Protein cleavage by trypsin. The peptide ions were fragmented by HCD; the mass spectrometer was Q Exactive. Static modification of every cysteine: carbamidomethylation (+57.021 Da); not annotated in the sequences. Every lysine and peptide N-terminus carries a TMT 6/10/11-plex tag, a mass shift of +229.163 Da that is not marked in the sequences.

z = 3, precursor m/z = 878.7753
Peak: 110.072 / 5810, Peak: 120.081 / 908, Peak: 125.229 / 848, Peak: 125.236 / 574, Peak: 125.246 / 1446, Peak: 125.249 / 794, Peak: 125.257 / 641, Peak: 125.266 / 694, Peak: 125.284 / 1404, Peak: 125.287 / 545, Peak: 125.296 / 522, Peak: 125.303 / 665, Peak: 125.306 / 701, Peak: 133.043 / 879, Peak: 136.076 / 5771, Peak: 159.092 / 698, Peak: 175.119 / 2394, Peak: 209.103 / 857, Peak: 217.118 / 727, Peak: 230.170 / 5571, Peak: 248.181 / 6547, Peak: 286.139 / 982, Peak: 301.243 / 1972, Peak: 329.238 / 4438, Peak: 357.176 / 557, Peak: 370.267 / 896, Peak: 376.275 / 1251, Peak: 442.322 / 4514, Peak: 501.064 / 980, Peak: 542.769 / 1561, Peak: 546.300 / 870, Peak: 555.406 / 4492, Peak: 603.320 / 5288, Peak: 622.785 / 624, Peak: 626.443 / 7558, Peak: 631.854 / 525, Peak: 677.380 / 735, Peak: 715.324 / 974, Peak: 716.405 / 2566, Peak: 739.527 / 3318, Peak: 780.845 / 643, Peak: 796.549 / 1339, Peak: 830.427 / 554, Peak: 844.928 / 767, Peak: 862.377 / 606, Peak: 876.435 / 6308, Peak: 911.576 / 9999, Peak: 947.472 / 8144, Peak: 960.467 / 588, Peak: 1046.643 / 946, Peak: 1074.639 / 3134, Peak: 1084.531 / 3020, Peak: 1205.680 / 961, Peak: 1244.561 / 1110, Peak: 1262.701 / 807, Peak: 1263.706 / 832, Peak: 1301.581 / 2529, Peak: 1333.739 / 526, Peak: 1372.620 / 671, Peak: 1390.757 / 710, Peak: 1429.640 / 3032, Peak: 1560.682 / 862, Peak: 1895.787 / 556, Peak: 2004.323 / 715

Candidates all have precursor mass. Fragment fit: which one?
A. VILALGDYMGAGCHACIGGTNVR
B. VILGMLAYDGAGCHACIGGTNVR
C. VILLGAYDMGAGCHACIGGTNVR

Choose A, VILALGDYMGAGCHACIGGTNVR.

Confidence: 99%
Fragment matches: y1 175.119 | y5 546.300 | y6 603.320 | y7 716.405 | y8 876.435 | y9 947.472 | y10 1084.531 | y10++ 542.769 | y11 1244.561 | y11++ 622.785 | y12 1301.581 | y13 1372.620 | y14 1429.640 | y14++ 715.324 | y15 1560.682 | y15++ 780.845 | y16++ 862.377 | y18 1895.787 | b1 329.238 | b2 442.322 | b3 555.406 | b4 626.443 | b5 739.527 | b6 796.549 | b7 911.576 | b8 1074.639 | b9 1205.680 | b10 1262.701 | b11 1333.739 | b12 1390.757 | a1 301.243 | a8 1046.643 | internal HA 209.103 | internal LGD 286.139 | internal ALGD 357.176 | Imm-H 110.072 | Imm-C(cam) 133.043 | Imm-Y 136.076 | intact tag 230.170 | b10 13C 1263.706